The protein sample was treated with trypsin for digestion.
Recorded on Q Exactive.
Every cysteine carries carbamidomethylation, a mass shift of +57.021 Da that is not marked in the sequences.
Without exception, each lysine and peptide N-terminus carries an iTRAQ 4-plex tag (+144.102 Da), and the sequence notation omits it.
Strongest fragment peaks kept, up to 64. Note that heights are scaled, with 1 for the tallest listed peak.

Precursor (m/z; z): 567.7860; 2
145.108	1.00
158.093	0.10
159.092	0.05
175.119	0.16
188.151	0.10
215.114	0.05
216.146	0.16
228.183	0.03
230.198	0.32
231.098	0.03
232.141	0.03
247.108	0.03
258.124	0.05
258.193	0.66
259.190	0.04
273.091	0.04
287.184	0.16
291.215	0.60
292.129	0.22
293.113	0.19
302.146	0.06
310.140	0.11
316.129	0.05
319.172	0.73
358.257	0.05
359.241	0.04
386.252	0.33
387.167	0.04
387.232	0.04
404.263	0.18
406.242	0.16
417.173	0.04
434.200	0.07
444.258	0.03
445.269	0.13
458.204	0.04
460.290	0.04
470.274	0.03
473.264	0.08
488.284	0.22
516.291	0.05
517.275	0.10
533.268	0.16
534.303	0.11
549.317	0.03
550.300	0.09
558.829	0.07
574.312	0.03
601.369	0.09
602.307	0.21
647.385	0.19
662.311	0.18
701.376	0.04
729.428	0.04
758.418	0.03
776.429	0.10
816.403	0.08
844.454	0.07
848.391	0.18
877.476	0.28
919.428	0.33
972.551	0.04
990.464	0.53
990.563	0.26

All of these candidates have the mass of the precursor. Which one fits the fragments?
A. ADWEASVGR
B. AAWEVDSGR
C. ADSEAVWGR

Choice B, AAWEVDSGR.

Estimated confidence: 99%
Annotated peaks: intact tag 145.108; y1-NH3+ 158.093; immonium W 159.092; y1+ 175.119; a1+ 188.151; y2-NH3+ 215.114; b1+ 216.146; y2+ 232.141; a2+ 259.190; b2+ 287.184; y3-NH3+ 302.146; y3+ 319.172; AWE internal 387.167; y4-NH3+ 417.173; y4+ 434.200; a3+ 445.269; b3+ 473.264; y5+ 533.268; a4+ 574.312; b4+ 602.307; y6+ 662.311; b5+ 701.376; b6+ 816.403; y7+ 848.391; y8+ 919.428